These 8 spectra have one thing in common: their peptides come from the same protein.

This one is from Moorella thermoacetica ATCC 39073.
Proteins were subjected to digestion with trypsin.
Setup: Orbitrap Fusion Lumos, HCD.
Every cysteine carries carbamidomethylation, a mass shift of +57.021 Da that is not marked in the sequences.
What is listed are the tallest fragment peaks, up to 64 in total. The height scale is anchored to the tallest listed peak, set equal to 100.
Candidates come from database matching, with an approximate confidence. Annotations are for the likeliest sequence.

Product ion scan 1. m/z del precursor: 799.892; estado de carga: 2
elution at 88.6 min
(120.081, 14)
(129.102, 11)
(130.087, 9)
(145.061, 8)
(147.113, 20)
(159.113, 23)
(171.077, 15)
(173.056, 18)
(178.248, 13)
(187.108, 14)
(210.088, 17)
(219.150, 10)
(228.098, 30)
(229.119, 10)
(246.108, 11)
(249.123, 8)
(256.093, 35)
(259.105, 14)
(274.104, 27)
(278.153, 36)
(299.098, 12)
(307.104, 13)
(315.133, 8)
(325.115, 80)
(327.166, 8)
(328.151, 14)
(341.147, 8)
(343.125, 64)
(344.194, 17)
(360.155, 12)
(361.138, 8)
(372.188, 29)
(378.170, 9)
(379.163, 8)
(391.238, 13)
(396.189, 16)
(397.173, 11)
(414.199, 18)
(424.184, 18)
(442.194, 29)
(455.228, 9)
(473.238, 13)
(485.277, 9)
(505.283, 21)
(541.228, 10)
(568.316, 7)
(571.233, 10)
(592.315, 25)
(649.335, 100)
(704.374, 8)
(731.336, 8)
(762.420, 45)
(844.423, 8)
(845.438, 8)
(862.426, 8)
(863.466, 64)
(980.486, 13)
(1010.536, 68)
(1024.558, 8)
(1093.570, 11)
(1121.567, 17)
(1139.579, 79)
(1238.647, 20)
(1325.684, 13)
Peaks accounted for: 147.11 y1, 278.15 y2, 391.24 y3, 505.28 y4, 592.32 y5, 649.34 y6, 762.42 y7, 863.47 y8, 1010.54 y9, 1139.58 y10, 1238.65 y11, 1325.68 y12, 173.06 b2, 274.10 b3, 361.14 b4, 129.10 y1-H2O, 130.09 y1-NH3, 1121.57 y10-H2O, 256.09 b3-H2O, 343.13 b4-H2O, 442.19 b5-H2O, 571.23 b6-H2O, 145.06 a2, 246.11 a3, 159.11 int. SV-CO, 187.11 int. SV, 229.12 int. VE, 249.12 int. FT, 259.11 int. GSN, 360.16 int. EFT-H2O, 372.19 int. IGSN, 378.17 int. EFT, 120.08 imm F
Sequences that fit:
#1 DGTSVEFTIGSNIMK: confident, 99%

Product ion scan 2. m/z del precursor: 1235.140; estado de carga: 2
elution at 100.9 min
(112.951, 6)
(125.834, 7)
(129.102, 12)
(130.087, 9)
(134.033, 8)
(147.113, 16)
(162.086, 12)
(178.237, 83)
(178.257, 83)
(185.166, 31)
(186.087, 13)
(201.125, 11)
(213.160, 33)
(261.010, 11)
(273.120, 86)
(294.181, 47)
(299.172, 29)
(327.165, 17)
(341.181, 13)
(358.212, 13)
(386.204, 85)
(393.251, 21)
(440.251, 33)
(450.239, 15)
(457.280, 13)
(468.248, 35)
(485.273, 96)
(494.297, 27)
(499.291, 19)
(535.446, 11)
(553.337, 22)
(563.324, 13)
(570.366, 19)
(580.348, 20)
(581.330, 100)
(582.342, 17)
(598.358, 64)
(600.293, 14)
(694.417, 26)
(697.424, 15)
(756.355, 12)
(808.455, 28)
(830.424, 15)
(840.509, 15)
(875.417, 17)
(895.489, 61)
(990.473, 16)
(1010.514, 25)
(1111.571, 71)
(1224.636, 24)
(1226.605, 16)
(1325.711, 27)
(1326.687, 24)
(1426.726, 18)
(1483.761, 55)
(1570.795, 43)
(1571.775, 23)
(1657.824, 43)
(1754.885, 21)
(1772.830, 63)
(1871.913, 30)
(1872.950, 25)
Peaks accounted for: 147.11 y1, 294.18 y2, 393.25 y3, 494.30 y4, 581.33 y5, 694.42 y6, 808.46 y7, 895.49 y8, 1010.51 y9, 1111.57 y10, 1224.64 y11, 1325.71 y12, 1426.73 y13, 1483.76 y14, 1570.80 y15, 1657.82 y16, 1772.83 y17, 1871.91 y18, 213.16 b2, 485.27 b5, 598.36 b6, 697.42 b7, 129.10 y1-H2O, 130.09 y1-NH3, 563.32 y5-H2O, 468.25 b5-NH3, 580.35 b6-H2O, 185.17 a2, 457.28 a5, 186.09 int. GQ, 201.13 int. IS, 273.12 int. SGQ, 299.17 int. GQL, 386.20 int. SGQL
Sequences that fit:
#1 LVSGQLVDSSGTTITDSNISTVFK: confident, 99%

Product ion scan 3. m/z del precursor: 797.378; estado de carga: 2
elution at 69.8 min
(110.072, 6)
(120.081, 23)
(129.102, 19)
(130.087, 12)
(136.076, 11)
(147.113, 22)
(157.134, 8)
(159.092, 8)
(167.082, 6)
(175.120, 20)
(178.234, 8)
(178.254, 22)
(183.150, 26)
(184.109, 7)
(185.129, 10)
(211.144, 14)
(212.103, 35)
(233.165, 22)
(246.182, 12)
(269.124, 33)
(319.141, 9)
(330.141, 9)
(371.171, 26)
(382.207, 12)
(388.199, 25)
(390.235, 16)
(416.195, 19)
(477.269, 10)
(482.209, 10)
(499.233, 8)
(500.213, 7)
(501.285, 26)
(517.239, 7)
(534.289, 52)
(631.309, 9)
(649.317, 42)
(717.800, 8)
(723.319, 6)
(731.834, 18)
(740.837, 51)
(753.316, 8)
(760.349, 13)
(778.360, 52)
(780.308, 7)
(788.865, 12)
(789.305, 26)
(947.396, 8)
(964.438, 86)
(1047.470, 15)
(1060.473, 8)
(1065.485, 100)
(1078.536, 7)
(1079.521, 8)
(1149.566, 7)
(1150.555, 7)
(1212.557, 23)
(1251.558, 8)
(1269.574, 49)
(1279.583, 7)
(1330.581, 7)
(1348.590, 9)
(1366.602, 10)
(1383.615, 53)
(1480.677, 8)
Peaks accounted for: 147.11 y1, 246.18 y2, 390.24 y4, 477.27 y5, 534.29 y6, 649.32 y7, 778.36 y8, 964.44 y9, 1065.49 y10, 1212.56 y11, 1269.57 y12, 1383.62 y13, 1480.68 y14, 740.84 y14^2, 211.14 b2, 382.21 b4, 1060.47 b9, 1348.59 b13, 129.10 y1-H2O, 130.09 y1-NH3, 631.31 y7-H2O, 760.35 y8-H2O, 1047.47 y10-H2O, 1251.56 y12-H2O, 1366.60 y13-NH3, 731.83 y14-H2O^2, 1330.58 b13-H2O, 183.15 a2, 788.87 prec-NH3^2, 184.11 int. PN-CO, 212.10 int. PN, 269.12 int. PNG, 319.14 int. NGF, 416.20 int. PNGF, 517.24 int. PNGFT, 120.08 imm F, 159.09 imm W
Sequences that fit:
#1 LPNGFTWEDGSGSVK: confident, 99%

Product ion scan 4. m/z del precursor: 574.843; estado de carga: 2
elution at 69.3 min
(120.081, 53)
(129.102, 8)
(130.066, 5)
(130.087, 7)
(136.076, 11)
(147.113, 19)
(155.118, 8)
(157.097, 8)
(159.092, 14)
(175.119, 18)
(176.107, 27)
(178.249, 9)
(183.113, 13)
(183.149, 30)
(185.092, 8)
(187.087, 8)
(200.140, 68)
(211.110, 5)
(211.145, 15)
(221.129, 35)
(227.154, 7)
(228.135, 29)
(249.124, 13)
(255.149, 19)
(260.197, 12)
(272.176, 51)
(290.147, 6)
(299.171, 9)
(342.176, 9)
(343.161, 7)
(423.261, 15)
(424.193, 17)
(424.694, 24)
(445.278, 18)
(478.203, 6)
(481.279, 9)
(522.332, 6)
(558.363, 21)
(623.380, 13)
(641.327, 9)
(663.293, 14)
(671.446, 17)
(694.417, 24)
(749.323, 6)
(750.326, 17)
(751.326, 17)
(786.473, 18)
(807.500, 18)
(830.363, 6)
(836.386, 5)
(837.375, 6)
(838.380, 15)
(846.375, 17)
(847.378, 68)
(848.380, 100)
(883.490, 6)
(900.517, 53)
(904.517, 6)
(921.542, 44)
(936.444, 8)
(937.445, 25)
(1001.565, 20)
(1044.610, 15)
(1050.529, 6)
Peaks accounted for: 147.11 y1, 260.20 y2, 423.26 y3, 522.33 y4, 623.38 y5, 694.42 y6, 807.50 y7, 921.54 y8, 228.14 b2, 342.18 b3, 129.10 y1-H2O, 130.09 y1-NH3, 904.52 y8-NH3, 211.11 b2-NH3, 200.14 a2, 299.17 int. NLA, 136.08 imm Y
Sequences that fit:
#1 NLNLATVYIK: fairly confident, 90%
Further peaks fit a co-eluting peptide: FTNDLINAIK [z=2] - 249.12 b2, 445.28 y4, 558.36 y5, 671.45 y6, 786.47 y7, 900.52 y8, 1001.57 y9

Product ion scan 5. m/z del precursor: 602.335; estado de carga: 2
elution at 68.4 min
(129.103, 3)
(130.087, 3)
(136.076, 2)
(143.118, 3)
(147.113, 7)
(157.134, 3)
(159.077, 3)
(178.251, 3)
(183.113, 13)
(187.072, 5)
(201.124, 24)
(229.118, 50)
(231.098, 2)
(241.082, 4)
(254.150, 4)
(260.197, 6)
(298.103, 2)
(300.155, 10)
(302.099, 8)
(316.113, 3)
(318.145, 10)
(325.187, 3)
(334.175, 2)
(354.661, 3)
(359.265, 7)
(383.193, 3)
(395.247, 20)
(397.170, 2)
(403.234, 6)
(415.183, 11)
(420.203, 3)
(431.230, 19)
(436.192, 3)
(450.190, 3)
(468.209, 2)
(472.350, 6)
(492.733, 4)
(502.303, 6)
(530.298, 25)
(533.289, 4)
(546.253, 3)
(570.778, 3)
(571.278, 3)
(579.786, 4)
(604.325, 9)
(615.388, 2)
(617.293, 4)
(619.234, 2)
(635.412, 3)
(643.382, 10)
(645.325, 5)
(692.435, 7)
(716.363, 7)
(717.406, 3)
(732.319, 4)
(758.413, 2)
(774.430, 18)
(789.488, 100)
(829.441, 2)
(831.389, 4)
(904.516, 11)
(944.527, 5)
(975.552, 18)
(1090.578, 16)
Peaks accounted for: 147.11 y1, 260.20 y2, 359.27 y3, 472.35 y4, 635.41 y5, 692.44 y6, 789.49 y7, 395.25 y7^2, 904.52 y8, 975.55 y9, 1090.58 y10, 229.12 b2, 300.16 b3, 415.18 b4, 732.32 b7, 129.10 y1-H2O, 130.09 y1-NH3, 397.17 b4-H2O, 201.12 a2, 159.08 int. DA-CO, 187.07 int. DA, 302.10 int. DAD, 318.15 int. PGY, 334.18 int. GYL, 431.23 int. PGYL, 530.30 int. PGYLV, 643.38 int. PGYLVI, 136.08 imm Y
Sequences that fit:
#1 LDADPGYLVIK: confident, 99%
Further peaks fit a co-eluting peptide: EEGIGLAIMNR [z=2] - 316.11 b3, 420.20 y3, 533.29 y4, 604.33 y5, 717.41 y6, 774.43 y7

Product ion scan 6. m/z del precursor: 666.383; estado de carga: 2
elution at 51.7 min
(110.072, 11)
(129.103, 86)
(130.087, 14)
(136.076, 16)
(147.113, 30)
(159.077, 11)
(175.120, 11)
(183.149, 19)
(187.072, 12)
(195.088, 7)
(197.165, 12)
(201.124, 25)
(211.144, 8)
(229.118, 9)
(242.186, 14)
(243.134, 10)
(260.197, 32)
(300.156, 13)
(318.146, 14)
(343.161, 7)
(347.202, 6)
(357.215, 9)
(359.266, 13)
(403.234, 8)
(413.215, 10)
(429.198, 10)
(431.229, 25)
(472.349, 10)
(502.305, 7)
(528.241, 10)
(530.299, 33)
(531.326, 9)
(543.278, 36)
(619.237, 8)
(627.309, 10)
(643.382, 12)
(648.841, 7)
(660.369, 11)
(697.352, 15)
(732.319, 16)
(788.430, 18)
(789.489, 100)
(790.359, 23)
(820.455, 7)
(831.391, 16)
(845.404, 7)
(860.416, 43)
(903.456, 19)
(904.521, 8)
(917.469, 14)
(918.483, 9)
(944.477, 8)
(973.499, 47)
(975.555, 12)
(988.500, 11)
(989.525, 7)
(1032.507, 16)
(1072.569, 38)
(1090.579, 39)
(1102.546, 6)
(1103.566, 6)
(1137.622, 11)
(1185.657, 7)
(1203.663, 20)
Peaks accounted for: 147.11 y1, 260.20 y2, 359.27 y3, 472.35 y4, 789.49 y7, 904.52 y8, 975.56 y9, 1090.58 y10, 1203.66 y11, 242.19 b2, 357.22 b3, 543.28 b5, 697.35 b7, 860.42 b8, 973.50 b9, 1072.57 b10, 1185.66 b11, 129.10 y1-H2O, 130.09 y1-NH3, 159.08 int. DA-CO, 187.07 int. DA, 300.16 int. LDA, 318.15 int. PGY, 431.23 int. PGYL, 530.30 int. PGYLV, 643.38 int. PGYLVI, 136.08 imm Y
Sequences that fit:
#1 KLDADPGYLVIK: confident, 99%
Further peaks fit a co-eluting peptide: DLNAEQEALTAR [z=2] - 175.12 y1, 229.12 b2, 343.16 b3, 347.20 y3, 531.33 y5, 660.37 y6, 788.43 y7, 917.47 y8, 988.50 y9, 1102.55 y10

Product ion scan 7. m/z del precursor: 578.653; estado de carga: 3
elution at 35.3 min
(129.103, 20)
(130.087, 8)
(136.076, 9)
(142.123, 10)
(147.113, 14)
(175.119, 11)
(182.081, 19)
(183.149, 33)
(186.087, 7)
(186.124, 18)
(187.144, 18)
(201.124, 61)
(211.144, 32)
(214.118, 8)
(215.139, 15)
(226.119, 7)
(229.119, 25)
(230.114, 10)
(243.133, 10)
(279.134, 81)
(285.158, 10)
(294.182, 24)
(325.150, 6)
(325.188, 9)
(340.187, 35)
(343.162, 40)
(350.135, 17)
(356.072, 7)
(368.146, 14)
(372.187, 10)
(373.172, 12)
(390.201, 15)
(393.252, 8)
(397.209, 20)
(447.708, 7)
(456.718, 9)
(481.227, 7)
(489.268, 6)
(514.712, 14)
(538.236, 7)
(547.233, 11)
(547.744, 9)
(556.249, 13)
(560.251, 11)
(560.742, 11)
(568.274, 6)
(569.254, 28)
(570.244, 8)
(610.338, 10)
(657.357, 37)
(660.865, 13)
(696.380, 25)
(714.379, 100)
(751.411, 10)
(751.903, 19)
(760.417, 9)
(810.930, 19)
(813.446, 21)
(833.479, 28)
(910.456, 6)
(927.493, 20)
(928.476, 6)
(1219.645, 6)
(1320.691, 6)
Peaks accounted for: 147.11 y1, 294.18 y2, 393.25 y3, 833.48 y7, 610.34 y11^2, 660.87 y12^2, 696.38 y13^2, 760.42 y14^2, 810.93 y15^2, 215.14 b2, 129.10 y1-H2O, 130.09 y1-NH3, 751.41 y14-H2O^2, 751.90 y14-NH3^2, 325.19 b3-H2O, 397.21 b4-NH3, 187.14 a2, 489.27 int. EIVF
Sequences that fit:
#1 ITQATSGNKPTEIVFK: confident, 99%

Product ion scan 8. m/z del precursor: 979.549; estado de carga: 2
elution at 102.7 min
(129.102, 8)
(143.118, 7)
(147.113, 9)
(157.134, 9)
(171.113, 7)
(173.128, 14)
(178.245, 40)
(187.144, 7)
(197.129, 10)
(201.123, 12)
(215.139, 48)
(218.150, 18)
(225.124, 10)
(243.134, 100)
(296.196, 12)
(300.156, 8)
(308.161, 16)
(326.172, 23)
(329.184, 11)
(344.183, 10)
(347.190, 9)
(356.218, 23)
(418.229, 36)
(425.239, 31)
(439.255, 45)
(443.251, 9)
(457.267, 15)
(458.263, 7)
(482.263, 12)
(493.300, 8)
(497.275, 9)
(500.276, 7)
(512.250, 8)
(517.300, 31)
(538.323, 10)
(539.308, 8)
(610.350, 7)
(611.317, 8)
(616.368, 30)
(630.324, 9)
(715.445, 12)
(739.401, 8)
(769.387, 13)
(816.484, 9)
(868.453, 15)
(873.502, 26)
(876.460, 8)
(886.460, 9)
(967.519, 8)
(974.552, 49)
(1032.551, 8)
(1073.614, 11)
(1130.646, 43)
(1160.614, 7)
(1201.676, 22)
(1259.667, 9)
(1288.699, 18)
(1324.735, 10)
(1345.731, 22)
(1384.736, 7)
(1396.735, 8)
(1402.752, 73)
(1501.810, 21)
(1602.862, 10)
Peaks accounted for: 147.11 y1, 218.15 y2, 347.19 y3, 418.23 y4, 517.30 y5, 616.37 y6, 715.45 y7, 816.48 y8, 873.50 y9, 974.55 y10, 1073.61 y11, 1130.65 y12, 1201.68 y13, 1288.70 y14, 1345.73 y15, 1402.75 y16, 1501.81 y17, 1602.86 y18, 243.13 b2, 356.22 b3, 457.27 b4, 129.10 y1-H2O, 201.12 y2-NH3, 329.18 y3-H2O, 500.28 y5-NH3, 1384.74 y16-H2O, 225.12 b2-H2O, 439.26 b4-H2O, 538.32 b5-H2O, 739.40 b8-H2O, 1324.74 b15-H2O, 215.14 a2, 143.12 int. VA-CO, 171.11 int. VA, 300.16 int. VAE, 326.17 int. ELT-H2O, 344.18 int. ELT, 443.25 int. ELTV
Sequences that fit:
#1 IELTVGGSAGVTGTVVVAEAK: confident, 99%

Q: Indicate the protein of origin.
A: Copper amine oxidase-like protein (Moth_2343, Q2RG10).

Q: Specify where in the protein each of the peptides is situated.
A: NLNLATVYIK (53-62), LPNGFTWEDGSGSVK (213-227), LVSGQLVDSSGTTITDSNISTVFK (228-251), ITQATSGNKPTEIVFK (406-421), IELTVGGSAGVTGTVVVAEAK (435-455), KLDADPGYLVIK (507-518), LDADPGYLVIK (508-518), DGTSVEFTIGSNIMK (689-703).

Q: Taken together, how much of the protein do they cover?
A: The peptides cover 113 of the 751 residues, i.e. 15%.